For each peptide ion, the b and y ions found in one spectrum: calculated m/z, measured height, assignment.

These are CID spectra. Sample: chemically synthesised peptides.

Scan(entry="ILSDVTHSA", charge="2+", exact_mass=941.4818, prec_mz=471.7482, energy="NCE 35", mz=np.array([227.18, 314.15, 415.19, 427.22, 429.23, 514.26, 528.30, 629.35, 716.32, 766.41, 829.41]), intensity=np.array([320, 60, 110, 80, 80, 60, 50, 60, 999, 20, 30]), ann=["b2", "y3", "y4", "b8²⁺", "b4", "y5", "b5", "b6", "y7", "b7", "y8"])

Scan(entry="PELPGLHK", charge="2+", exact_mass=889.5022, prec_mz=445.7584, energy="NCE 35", mz=np.array([147.11, 227.10, 276.17, 284.17, 332.71, 340.19, 372.71, 397.26, 437.24, 454.28, 494.26, 551.33, 607.34, 664.41, 744.40, 793.46]), intensity=np.array([30, 599, 20, 40, 50, 470, 100, 40, 999, 30, 10, 839, 70, 629, 150, 130]), ann=["y1", "b2", "y5²⁺", "y2", "y6²⁺", "b3", "b7²⁺", "y3", "b4", "y4", "b5", "y5", "b6", "y6", "b7", "y7"])

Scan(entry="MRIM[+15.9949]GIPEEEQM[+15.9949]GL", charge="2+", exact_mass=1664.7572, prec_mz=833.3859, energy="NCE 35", mz=np.array([336.16, 464.22, 548.27, 593.26, 605.29, 665.81, 718.37, 722.30, 739.33, 767.87, 815.43, 944.47, 948.40, 1073.51, 1118.50, 1202.55, 1330.61, 1378.62]), intensity=np.array([20, 20, 30, 20, 20, 30, 999, 20, 160, 100, 140, 60, 959, 60, 30, 70, 60, 20]), ann=["y3", "y4", "b4", "y5", "b5", "b11²⁺", "b6", "y6", "b12²⁺", "y13²⁺", "b7", "b8", "y8", "b9", "y10", "b10", "b11", "y12"])